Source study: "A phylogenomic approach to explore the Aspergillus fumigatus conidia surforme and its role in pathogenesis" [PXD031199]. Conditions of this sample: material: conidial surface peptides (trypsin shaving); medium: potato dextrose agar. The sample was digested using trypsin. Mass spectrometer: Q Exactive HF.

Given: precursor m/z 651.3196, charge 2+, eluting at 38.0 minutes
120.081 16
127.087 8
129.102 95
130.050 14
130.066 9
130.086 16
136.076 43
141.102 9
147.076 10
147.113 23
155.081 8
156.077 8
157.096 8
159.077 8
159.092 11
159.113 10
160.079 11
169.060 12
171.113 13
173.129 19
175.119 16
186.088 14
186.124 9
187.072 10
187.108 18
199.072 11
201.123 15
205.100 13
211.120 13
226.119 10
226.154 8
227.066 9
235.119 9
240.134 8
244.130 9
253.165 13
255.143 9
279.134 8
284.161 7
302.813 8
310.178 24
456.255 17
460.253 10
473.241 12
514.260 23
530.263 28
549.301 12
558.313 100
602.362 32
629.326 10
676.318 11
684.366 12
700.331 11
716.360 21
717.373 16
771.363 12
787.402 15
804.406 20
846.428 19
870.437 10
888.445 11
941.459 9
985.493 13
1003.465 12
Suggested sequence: LGQDTASVGYYK (very high)
Elemental formula: C58H88N14O20
Calculated mass: 1300.6299 Da
Share of listed intensity explained: 34%
Bond coverage: 10 of 11
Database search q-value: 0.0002
Observed mass: 1300.625 Da
Order not fixed by the main ion series: L1-G2
Assignments:
y1-H2O	129.102
y1-NH3	130.086
imm(Y)	136.076
y1	147.113
b2	171.113
internal SVG-H2O	226.119
internal SVG	244.130
y2	310.178
y3	473.241
y4	530.263
y5	629.326
y6	716.360
y7	787.402
y8-H2O	870.437
y8	888.445
y9	1003.465